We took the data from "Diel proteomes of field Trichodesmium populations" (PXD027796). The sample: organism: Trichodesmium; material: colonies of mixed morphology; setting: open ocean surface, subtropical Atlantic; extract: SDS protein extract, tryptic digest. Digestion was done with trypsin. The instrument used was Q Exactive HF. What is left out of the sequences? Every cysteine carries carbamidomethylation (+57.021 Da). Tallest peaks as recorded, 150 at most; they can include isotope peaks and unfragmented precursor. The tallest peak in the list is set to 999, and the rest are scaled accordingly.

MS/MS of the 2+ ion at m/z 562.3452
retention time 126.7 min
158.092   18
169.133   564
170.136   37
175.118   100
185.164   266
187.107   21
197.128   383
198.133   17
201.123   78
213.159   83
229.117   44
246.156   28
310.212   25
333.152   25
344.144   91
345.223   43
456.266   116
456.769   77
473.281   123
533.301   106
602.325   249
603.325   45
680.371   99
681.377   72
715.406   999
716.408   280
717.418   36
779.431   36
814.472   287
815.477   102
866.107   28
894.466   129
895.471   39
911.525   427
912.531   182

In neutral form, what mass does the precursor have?
A neutral mass of 1122.676 Da follows from (m/z − 1.00728) × 2.

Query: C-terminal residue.
Residue: arginine (R).

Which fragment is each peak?
158.092 -> y1-NH3; 169.133 -> internal VP-CO; 170.136 -> internal VP-CO iso1; 175.118 -> y1; 185.164 -> a2; 197.128 -> internal VP; 198.133 -> internal VP iso1; 213.159 -> b2; 246.156 -> y2; 310.212 -> b3; 345.223 -> y3; 456.266 -> y8++; 456.769 -> y8++ iso1; 473.281 -> y4; 602.325 -> y5; 603.325 -> y5 iso1; 715.406 -> y6; 716.408 -> y6 iso1; 814.472 -> y7; 815.477 -> y7 iso1; 911.525 -> y8; 912.531 -> y8 iso1

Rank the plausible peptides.
LVPVLEQVAR
Reliability: confident
Not ruled out: none

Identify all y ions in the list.
y1, y2, y3, y4, y5, y6, y7 and y8.

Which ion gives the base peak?
Ion: y6. m/z: 715.406. Corresponds to the last 6 residues (LEQVAR), charge 1+.

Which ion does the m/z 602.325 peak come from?
At m/z 602.325 the ion is y5, which denotes the last 5 residues (EQVAR), charge 1+.